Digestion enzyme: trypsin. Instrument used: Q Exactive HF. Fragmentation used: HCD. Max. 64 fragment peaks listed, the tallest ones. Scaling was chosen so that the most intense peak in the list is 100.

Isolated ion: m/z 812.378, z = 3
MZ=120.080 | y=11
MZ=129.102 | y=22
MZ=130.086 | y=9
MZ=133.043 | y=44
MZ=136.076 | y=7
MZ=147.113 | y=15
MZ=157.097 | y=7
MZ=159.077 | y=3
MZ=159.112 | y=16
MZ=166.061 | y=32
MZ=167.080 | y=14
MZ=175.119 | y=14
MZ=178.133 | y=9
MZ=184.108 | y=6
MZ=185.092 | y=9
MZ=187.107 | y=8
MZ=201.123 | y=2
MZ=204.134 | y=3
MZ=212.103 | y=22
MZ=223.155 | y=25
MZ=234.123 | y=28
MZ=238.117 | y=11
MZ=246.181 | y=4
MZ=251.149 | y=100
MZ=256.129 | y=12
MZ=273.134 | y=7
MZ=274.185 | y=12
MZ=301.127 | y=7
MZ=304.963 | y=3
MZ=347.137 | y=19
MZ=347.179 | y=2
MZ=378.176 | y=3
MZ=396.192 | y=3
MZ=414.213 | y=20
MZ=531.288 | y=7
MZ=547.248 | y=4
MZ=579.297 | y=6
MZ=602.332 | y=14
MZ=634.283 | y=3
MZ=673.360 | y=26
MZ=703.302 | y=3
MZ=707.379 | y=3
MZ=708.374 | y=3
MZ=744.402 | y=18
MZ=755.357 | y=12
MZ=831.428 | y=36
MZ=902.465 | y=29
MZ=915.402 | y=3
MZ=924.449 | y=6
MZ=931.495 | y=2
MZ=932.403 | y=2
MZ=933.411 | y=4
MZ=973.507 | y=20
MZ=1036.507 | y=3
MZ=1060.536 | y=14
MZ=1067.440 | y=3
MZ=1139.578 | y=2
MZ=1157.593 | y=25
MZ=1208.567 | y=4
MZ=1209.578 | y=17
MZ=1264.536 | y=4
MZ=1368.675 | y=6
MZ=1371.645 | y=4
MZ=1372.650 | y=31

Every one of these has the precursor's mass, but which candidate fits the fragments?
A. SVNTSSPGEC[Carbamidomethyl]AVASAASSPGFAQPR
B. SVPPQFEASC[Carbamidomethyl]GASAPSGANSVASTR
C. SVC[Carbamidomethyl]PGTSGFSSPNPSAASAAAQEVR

C, namely SVC[Carbamidomethyl]PGTSGFSSPNPSAASAAAQEVR. b and y ions matched to peaks: 2 for A, 2 for B and 16 for C.

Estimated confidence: secure
Peak annotations: immonium F 120.080; immonium C(cam) 133.043; a2 159.112; y1 175.119; b2 187.107; int(PGT-H2O) 238.117; int(PGT) 256.129; y2 274.185; b3 347.137; y4 531.288; int(PGTSGF) 547.248; y12(2+) 579.297; y5 602.332; y6 673.360; y7 744.402; y8 831.428; y9 902.465; y10 973.507; y11 1060.536; b11 1067.440; y12-H2O 1139.578; y12 1157.593; y14 1368.675